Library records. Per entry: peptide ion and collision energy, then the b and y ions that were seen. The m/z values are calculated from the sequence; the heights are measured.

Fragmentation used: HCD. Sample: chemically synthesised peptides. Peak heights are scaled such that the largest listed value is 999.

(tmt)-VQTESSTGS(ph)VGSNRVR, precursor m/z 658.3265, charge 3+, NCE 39
175.119  999 "y(1)"
215.648  60 "y(3)(2+)"
274.187  120 "y(2)"
316.185  40 "y(5)(2+)"
329.239  460 "b(1)"
344.696  260 "y(6)(2+)"
394.230  350 "y(7)(2+)"
430.288  40 "y(3)"
558.345  300 "b(3)"
631.363  80 "y(5)"
687.387  420 "b(4)"
688.385  300 "y(6)"
774.419  420 "b(5)"
861.452  380 "b(6)"
962.499  110 "b(7)"
1019.521  40 "b(8)"

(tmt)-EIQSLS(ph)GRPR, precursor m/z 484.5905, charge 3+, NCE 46
175.119  390 "y(1)"
243.151  50 "y(4)(2+)"
272.172  280 "y(2)"
359.213  999 "b(1)"
472.297  390 "b(2)"
485.294  20 "y(4)"
600.355  130 "b(3)"
687.387  30 "b(4)"

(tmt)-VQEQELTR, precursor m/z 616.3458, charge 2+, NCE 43
175.119  999 "y(1)"
276.167  100 "y(2)"
329.239  410 "b(1)"
389.251  260 "y(3)"
457.297  350 "b(2)"
518.293  60 "y(4)"
586.340  420 "b(3)"
646.352  180 "y(5)"
714.398  330 "b(4)"
775.394  90 "y(6)"
843.441  500 "b(5)"
903.453  150 "y(7)"
956.525  80 "b(6)"
1057.573  90 "b(7)"

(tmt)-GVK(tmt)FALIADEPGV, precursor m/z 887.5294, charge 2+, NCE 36
175.108  70 "y(2)"
272.160  549 "y(3)"
287.192  10 "b(1)"
386.260  20 "b(2)"
537.857  509 "b(6)(2+)"
594.399  360 "b(7)(2+)"
629.918  170 "b(8)(2+)"
687.431  999 "b(9)(2+)"
743.518  60 "b(3)"
751.953  340 "b(10)(2+)"
800.479  30 "b(11)(2+)"
828.990  40 "b(12)(2+)"
890.586  50 "b(4)"
961.624  90 "b(5)"
1074.708  130 "b(6)"
1187.792  80 "b(7)"
1258.829  30 "b(8)"
1373.856  150 "b(9)"
1502.898  80 "b(10)"

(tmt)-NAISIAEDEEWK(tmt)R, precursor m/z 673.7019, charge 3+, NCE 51
175.119  519 "y(1)"
266.692  10 "y(2)(2+)"
344.213  939 "b(1)"
359.732  40 "y(3)(2+)"
415.250  999 "b(2)"
424.253  20 "y(4)(2+)"
488.774  30 "y(5)(2+)"
528.334  460 "b(3)"
532.377  30 "y(2)"
615.366  500 "b(4)"
718.456  40 "y(3)"
728.450  80 "b(5)"
799.488  40 "b(6)"
847.499  20 "y(4)"
928.530  10 "b(7)"
976.541  40 "y(5)"
1043.557  20 "b(8)"
1291.648  20 "y(8)"

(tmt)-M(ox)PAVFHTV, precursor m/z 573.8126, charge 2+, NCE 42
110.071  999 "imm(H)"
118.086  10 "y(1)"
219.134  50 "y(2)"
356.193  50 "y(3)"
377.206  200 "b(1)"
474.258  20 "b(2)"
545.295  120 "b(3)"
644.364  210 "b(4)"
791.432  110 "b(5)"

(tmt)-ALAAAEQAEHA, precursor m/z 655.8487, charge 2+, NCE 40
227.114  999 "y(2)"
301.207  400 "b(1)"
356.156  90 "y(3)"
414.291  390 "b(2)"
427.194  70 "y(4)"
485.328  619 "b(3)"
555.252  30 "y(5)"
556.366  899 "b(4)"
627.403  809 "b(5)"
756.445  679 "b(6)"
884.504  380 "b(7)"
955.541  180 "b(8)"
1084.584  150 "b(9)"

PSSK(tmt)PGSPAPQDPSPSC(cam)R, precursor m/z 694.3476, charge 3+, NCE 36
175.119  70 "y(1)"
185.092  60 "b(2)"
260.121  20 "y(4)(2+)"
315.195  110 "b(4)(2+)"
352.163  20 "y(6)(2+)"
363.721  30 "b(5)(2+)"
435.748  70 "b(7)(2+)"
484.274  40 "b(8)(2+)"
519.234  80 "y(4)"
519.793  80 "b(9)(2+)"
522.232  140 "y(9)(2+)"
606.266  50 "y(5)"
629.382  250 "b(4)"
632.348  20 "b(11)(2+)"
689.862  40 "b(12)(2+)"
703.319  999 "y(6)"
783.456  30 "b(6)"
818.346  130 "y(7)"
870.488  120 "b(7)"
946.405  70 "y(8)"
992.491  20 "y(17)(2+)"
1038.578  170 "b(9)"
1043.458  320 "y(9)"
1114.495  40 "y(10)"
1211.547  70 "y(11)"
1452.654  30 "y(14)"

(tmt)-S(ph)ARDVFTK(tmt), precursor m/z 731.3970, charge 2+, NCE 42
376.276  999 "y(1)"
397.169  50 "b(1)"
477.323  649 "y(2)"
497.798  110 "y(6)(2+)"
533.316  400 "y(7)(2+)"
624.392  509 "y(3)"
723.460  699 "y(4)"
838.487  370 "y(5)"
994.588  30 "y(6)"
1065.625  30 "y(7)"

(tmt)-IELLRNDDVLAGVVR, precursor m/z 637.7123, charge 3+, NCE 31
175.119  470 "y(1)"
274.187  60 "y(2)"
343.254  70 "b(1)"
427.787  120 "b(5)(2+)"
430.277  110 "y(4)"
472.297  90 "b(2)"
484.808  40 "b(6)(2+)"
501.314  140 "y(5)"
542.322  639 "b(7)(2+)"
585.381  110 "b(3)"
599.835  999 "b(8)(2+)"
614.398  200 "y(6)"
649.369  120 "b(9)(2+)"
663.878  20 "y(12)(2+)"
698.465  90 "b(4)"
705.911  90 "b(10)(2+)"
713.467  430 "y(7)"
720.420  110 "y(13)(2+)"
741.430  70 "b(11)(2+)"
769.941  300 "b(12)(2+)"
784.941  70 "y(14)(2+)"
819.475  220 "b(13)(2+)"
828.494  210 "y(8)"
869.009  130 "b(14)(2+)"
943.521  30 "y(9)"
1057.564  40 "y(10)"

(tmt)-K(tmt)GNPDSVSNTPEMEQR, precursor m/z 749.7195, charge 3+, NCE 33
175.119  170 "y(1)"
303.178  250 "y(2)"
379.750  360 "b(3)(2+)"
395.182  60 "y(6)(2+)"
428.276  60 "b(4)(2+)"
485.790  999 "b(5)(2+)"
529.306  589 "b(6)(2+)"
563.261  90 "y(4)"
578.840  330 "b(7)(2+)"
622.356  190 "b(8)(2+)"
679.377  450 "b(9)(2+)"
692.303  50 "y(5)"
729.901  300 "b(10)(2+)"
758.492  140 "b(3)"
789.356  490 "y(6)"
842.949  60 "b(12)(2+)"
890.404  90 "y(7)"
972.990  70 "b(14)(2+)"
1004.447  140 "y(8)"
1091.479  350 "y(9)"
1190.547  50 "y(10)"
1277.579  310 "y(11)"